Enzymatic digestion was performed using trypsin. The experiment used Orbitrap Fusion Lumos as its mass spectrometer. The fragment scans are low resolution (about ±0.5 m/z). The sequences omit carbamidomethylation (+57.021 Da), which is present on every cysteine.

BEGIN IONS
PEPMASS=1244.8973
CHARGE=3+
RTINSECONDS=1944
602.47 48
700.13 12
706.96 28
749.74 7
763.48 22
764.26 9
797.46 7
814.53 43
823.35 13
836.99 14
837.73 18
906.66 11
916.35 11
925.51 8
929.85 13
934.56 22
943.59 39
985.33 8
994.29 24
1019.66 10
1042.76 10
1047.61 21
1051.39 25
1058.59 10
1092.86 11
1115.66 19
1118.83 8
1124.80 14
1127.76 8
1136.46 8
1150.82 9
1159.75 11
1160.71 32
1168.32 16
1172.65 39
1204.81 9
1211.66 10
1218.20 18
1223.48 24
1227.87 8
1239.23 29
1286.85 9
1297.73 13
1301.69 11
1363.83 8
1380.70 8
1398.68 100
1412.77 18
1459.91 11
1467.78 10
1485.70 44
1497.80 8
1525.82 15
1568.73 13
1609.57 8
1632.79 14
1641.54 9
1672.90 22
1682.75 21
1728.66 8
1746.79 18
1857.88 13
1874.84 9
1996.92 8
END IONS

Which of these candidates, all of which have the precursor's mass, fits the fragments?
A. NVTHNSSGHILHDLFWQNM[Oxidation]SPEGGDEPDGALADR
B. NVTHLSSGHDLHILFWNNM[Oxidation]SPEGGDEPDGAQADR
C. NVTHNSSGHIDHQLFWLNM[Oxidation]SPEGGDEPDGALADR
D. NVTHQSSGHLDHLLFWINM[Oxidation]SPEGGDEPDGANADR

The peptide is NVTHNSSGHILHDLFWQNM[Oxidation]SPEGGDEPDGALADR (A).

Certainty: confident, 99%
Fragment matches: y_14 1398.68, y_6 602.47, y_15 1485.70, y_8 814.53, y_9 943.59, y_12 1172.65, b_11 1160.71, precursor-H2O+++ 1239.23, b_13++ 706.96, b_18++ 1051.39, b_17++ 994.29, b_15 1672.90, b_14++ 763.48, b_9 934.56, b_10 1047.61, y_11 1115.66, b_13 1412.77, y_17 1746.79, b_20++ 1168.32, b_14 1525.82, b_15++ 836.99, b_19++ 1124.80, y_16 1632.79, b_12 1297.73, y_18-NH3 1857.88, y_14++ 700.13, y_13 1301.69, y_15-H2O 1467.78, a_10 1019.66, y_10 1058.59, y_30++ 1641.54, y_18 1874.84, y_14-H2O 1380.70, b_17-H2O++ 985.33, y_9-H2O 925.51